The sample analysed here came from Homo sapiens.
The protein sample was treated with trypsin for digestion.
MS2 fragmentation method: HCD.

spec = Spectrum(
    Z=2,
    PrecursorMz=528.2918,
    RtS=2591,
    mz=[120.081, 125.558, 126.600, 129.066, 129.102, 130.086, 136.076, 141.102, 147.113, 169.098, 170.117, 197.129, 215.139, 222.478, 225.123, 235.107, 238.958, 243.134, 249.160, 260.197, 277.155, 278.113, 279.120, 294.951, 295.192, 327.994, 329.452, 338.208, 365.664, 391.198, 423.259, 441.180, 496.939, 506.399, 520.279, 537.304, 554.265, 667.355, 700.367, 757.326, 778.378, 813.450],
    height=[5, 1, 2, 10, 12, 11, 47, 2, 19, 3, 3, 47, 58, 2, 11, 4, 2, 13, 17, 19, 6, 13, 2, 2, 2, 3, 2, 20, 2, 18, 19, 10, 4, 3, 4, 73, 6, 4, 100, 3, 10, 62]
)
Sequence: Q(deam)ILYNYLK [confident]
Molecular formula: C51H78N10O14 | Theoretical neutral mass: 1054.5699 Da | Matched intensity: 82% | Source protein: Cingulin-like protein 1 (CGNL1, Q0VF96) | Organism: Homo sapiens | Observed mass: 1054.569 Da | Residues the ladder does not order: Q1-I2
Peak labels: 700.367 -> y5, 537.304 -> y4, 813.450 -> y6, 215.139 -> a2, 136.076 -> immonium Y, 338.208 -> b3-H2O, 423.259 -> y3, 147.113 -> y1, 260.197 -> y2, 391.198 -> internal LYN, 249.160 -> internal LY-CO, 278.113 -> internal YN, 243.134 -> b2, 129.102 -> y1-H2O, 130.086 -> y1-NH3, 225.123 -> b2-H2O, 778.378 -> b6-H2O, 441.180 -> internal YNY, 277.155 -> internal LY, 520.279 -> y4-NH3